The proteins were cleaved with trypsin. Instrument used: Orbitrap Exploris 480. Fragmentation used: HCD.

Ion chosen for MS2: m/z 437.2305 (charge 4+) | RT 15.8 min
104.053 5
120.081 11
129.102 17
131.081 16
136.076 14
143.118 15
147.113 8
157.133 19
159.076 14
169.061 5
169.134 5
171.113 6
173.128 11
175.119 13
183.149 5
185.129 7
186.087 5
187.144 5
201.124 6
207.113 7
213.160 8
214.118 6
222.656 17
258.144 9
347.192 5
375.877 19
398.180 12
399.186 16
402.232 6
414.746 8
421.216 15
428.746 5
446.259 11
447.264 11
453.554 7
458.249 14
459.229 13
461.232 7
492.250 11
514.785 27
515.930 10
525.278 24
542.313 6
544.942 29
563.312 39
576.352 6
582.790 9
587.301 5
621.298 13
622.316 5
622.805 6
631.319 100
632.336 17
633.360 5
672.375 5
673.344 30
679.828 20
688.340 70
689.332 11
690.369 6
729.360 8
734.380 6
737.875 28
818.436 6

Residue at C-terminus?
Arginine, symbol R.

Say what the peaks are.
y1+ (175.12); y8++ (461.23); y9++ (525.28); y10++ (582.79); y11++ (631.32); y11+++ (421.22); y12++ (688.34); y12+++ (459.23); y13++ (737.88); y13+++ (492.25); y14+++ (515.93); y15+++ (544.94); b2+ (201.12); y11-H2O++ (622.32); y11-NH3++ (622.81); y12-NH3++ (679.83); y13-NH3++ (729.36); a2+ (173.13); internal SA-CO (131.08); internal AV-CO (143.12); internal SA (159.08); internal AV (171.11); internal VN (214.12); internal SAV (258.14); immonium M (104.05)

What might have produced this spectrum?
LSAVNPDKMRGEVSSR (0.99)

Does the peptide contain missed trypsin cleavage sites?
missed=2; after K8 and R10.

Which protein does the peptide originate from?
HEAT repeat domain-containing protein (Amuc_0420, B2UNE6), residues 324 to 339.

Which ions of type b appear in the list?
b2.